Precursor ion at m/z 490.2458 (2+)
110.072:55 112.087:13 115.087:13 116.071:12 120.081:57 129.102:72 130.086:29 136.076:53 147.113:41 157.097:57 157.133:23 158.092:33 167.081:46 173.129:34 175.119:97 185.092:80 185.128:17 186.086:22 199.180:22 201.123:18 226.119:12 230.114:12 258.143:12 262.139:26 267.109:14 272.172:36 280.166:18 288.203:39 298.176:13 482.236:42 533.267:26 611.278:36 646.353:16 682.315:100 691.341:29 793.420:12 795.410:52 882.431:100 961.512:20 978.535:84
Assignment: PSIAEYSGR 99%
Order not shown by the fragments: Y6-G8
Assignments:
ion	m/z
imm R-NH3	112.09
imm Y	136.08
a2	157.10
int(IA-CO)	157.13
y1-NH3	158.09
b2-H2O	167.08
int(SI-CO)	173.13
y1	175.12
b2	185.09
int(IA)	185.13
int(SI)	201.12
b3-H2O	280.17
b3	298.18
y4	482.24
y5	611.28
y6	682.32
y8	882.43

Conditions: The study's record names Spodoptera frugiperda and Trichoplusia ni. The digesting enzyme was trypsin. Fragments with a clear isotope pattern were recalculated as singly charged ions.